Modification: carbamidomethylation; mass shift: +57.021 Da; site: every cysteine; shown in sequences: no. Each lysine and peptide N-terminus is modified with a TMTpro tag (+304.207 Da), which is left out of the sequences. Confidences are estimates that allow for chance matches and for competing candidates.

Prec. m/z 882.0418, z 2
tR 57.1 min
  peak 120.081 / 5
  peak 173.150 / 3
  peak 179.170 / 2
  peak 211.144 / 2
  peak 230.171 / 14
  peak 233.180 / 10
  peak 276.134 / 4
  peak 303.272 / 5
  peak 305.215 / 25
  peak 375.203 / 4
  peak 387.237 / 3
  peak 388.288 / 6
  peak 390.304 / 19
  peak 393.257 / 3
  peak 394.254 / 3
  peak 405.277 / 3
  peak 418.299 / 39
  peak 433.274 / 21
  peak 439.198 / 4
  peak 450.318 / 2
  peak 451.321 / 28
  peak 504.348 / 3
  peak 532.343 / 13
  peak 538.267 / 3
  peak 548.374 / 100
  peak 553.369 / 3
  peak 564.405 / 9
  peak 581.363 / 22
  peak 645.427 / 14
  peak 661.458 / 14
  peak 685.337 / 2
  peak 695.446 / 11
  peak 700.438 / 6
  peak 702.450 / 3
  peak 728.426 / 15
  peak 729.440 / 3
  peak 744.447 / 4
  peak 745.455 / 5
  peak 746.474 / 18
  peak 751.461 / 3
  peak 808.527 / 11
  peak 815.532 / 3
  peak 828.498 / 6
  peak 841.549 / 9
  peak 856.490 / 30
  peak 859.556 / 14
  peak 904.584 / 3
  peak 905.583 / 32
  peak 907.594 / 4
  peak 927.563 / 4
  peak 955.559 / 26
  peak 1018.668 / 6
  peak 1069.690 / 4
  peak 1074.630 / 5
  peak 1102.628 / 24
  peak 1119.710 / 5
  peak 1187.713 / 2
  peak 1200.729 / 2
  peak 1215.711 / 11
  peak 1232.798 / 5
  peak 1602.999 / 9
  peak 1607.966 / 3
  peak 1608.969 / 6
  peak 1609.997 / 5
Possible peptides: {"IYFQVFLPK": "firm"}
Modified residues: only the fixed ones
Elemental formula: C76[13C]14H137N13[15N]4O18
Mass error: +0.7 ppm
Explained intensity: 61%
Backbone bonds with an ion: 8 of 8
Precursor neutral mass: 1762.069 Da
Order not shown by the fragments: none
Annotation:
120.081 → F immonium
211.144 → int. LP
276.134 → int. FQ
305.215 → whole tag
375.203 → int. FQV
390.304 → a1
418.299 → b1
439.198 → int. YFQ
451.321 → y1
538.267 → int. YFQV
548.374 → y2
553.369 → a2
581.363 → b2
661.458 → y3
700.438 → a3
728.426 → b3
808.527 → y4
828.498 → a4
856.490 → b4
907.594 → y5
927.563 → a5
955.559 → b5
1074.630 → a6
1102.628 → b6
1187.713 → a7
1215.711 → b7

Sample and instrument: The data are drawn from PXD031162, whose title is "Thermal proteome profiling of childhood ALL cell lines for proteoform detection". Source species: Homo sapiens. Sample conditions: material: cells; health: childhood B cell precursor acute lymphoblastic leukemia; extract: soluble protein after heat treatment; fraction: 56. Enzyme used for proteolysis: trypsin. The peptide ions were fragmented by HCD; the mass spectrometer was Q Exactive HF.